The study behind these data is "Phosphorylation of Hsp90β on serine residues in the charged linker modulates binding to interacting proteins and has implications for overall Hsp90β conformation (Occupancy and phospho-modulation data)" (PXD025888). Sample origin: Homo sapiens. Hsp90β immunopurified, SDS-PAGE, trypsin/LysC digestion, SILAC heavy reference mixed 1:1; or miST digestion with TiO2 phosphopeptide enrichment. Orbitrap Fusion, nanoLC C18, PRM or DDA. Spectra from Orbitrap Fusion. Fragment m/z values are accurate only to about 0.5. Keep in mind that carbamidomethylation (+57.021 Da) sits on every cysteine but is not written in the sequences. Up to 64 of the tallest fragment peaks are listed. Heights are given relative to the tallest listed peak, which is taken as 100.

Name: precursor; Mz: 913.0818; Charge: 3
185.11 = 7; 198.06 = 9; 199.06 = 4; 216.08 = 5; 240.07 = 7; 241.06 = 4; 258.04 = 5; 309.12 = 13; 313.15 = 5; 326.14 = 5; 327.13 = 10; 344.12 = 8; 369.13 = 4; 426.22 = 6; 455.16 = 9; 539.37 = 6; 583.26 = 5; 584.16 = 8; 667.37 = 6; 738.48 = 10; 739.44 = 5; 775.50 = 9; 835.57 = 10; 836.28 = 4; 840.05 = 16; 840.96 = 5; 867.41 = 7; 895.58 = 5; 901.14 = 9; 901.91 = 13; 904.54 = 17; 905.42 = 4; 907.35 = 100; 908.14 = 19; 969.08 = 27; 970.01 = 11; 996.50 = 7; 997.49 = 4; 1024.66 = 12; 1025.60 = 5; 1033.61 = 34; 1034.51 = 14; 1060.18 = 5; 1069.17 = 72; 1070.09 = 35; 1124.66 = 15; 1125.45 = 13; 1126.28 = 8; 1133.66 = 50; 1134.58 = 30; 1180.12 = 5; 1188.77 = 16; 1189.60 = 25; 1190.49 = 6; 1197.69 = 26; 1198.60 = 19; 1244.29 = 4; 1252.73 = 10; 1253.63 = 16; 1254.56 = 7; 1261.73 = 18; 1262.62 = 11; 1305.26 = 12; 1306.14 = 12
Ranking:
1. QSQQEAEEEER(+10.01)EEEEEAQIIQR(+10.01) (99%)
Share of listed intensity explained: 62%; Bond coverage: 18 of 21; Source protein: Something about silencing protein 10 (UTP3, Q9NQZ2); Taxon: Homo sapiens; Neutral mass: 2736.224 Da; Order taken from the database: R11-E14
Labelled peaks:
907.35: parent-18^3
1069.17: y17^2
1133.66: y18^2
1033.61: y16^2
969.08: y15^2
1197.69: y19^2
1261.73: y20^2
904.54: y14^2
840.05: y13^2
1124.66: y18-18^2
1024.66: y16-18^2
1305.26: y21^2
327.13: b3-17
1252.73: y20-18^2
738.48: y6
455.16: b4-17
775.50: y12^2
198.06: b2-18
344.12: b3
584.16: b5-17
996.50: y8
185.11: y1
867.41: y7
426.22: y3
539.37: y4
667.37: y5
326.14: b3-18
1060.18: y17-18^2
895.58: y14-18^2
313.15: y2
216.08: b2
583.26: b5-18
739.44: y6 13C
997.49: y8 13C